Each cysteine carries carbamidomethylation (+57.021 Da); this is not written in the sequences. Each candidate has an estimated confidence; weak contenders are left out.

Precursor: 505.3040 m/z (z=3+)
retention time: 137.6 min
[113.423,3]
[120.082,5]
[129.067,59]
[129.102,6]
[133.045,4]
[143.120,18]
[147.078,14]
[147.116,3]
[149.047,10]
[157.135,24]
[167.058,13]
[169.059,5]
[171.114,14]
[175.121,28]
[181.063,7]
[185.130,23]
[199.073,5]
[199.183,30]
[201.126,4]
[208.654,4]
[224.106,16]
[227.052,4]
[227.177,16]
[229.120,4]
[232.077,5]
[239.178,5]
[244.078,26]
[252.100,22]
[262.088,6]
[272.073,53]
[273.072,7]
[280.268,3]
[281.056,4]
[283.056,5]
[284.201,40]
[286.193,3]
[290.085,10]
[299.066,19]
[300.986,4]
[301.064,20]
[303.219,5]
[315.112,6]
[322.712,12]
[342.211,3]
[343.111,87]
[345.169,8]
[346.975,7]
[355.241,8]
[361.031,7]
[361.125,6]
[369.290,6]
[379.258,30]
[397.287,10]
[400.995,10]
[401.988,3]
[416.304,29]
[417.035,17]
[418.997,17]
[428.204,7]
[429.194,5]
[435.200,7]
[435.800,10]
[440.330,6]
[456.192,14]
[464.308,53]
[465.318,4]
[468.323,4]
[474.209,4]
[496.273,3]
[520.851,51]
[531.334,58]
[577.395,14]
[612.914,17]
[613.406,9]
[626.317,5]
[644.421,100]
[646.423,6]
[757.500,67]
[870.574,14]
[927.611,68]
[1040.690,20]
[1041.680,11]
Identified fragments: {"133.045": "imm. C(cam)", "143.120": "int(LG-CO)", "157.135": "int(AL-CO)", "171.114": "int(LG)", "175.121": "y1", "185.130": "int(AL)", "199.183": "int(LL-CO)", "201.126": "int(LD-CO)", "208.654": "y3++", "227.177": "int(LL)", "229.120": "int(LD)", "232.077": "int(CA)", "262.088": "a2", "272.073": "b2-H2O", "284.201": "int(LLG)", "286.193": "y2-NH3", "290.085": "b2", "303.219": "y2", "322.712": "y5++", "343.111": "b3-H2O", "355.241": "int(ALLG)", "361.125": "b3", "379.258": "y6++", "397.287": "int(LLGL)", "416.304": "y3", "435.800": "y7++", "456.192": "b4-H2O", "464.308": "y8++", "474.209": "b4", "520.851": "y9++", "531.334": "y4", "577.395": "y10++", "612.914": "y11++", "626.317": "b6-H2O", "644.421": "y5", "757.500": "y6", "870.574": "y7", "927.611": "y8", "1040.690": "y9"}
Best hit: ECALLGLLLDLKR (99%)
Mods: only the fixed ones; Theoretical neutral mass: 1512.8698 Da; Precursor error: +13.4 ppm; Bond coverage: 11 of 12; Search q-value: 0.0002; Measured neutral mass: 1512.890 Da; Order not shown by the fragments: E1-C2

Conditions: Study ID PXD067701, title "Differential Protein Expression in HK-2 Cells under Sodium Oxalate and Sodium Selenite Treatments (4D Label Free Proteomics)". The sample is from Homo sapiens. The sample: strain: HK-2; material: cells. Enzyme used for proteolysis: trypsin. How were the spectra acquired? On Q Exactive, using HCD.